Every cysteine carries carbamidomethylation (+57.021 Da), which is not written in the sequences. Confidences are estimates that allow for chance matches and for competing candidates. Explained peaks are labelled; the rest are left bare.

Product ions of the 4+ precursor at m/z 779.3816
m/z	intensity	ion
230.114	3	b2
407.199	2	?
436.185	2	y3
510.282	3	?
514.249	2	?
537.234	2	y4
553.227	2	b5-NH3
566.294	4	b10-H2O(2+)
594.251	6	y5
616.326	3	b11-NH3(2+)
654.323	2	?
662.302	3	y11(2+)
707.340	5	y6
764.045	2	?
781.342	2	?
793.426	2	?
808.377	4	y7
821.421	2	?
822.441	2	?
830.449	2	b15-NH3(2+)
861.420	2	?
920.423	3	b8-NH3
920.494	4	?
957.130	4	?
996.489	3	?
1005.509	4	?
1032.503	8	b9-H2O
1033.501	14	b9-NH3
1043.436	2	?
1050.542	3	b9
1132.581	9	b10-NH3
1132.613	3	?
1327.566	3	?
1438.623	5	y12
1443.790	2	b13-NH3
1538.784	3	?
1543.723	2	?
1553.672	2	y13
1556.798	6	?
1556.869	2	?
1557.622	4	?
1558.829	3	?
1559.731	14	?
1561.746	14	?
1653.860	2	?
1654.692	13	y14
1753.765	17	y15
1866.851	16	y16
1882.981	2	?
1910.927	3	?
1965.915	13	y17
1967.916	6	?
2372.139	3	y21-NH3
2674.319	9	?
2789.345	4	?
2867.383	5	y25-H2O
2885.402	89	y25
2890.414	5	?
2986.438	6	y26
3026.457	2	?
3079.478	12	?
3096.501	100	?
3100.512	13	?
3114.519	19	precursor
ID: QTPDQRPNIVVIVTDDHSYQTLGTCEK - confident
Modifications: only the fixed ones | Calculated mass: 3113.5088 Da | Cleavages seen: 15 of 26 | Source protein: Sulfatase (Amuc_1033, B2UQX4) | Position in protein: 26-52 | Observed mass: 3113.497 Da

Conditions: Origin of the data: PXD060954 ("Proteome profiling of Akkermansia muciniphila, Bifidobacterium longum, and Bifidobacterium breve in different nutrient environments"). Sample organism: Akkermansia muciniphila ATCC BAA-835. Conditions of this sample: strain: ATCC BAA-835; treatment: monoculture; medium: BHI base medium; material: cell pellet; time: 24 h. For digestion, trypsin was used. Instrument: timsTOF Pro.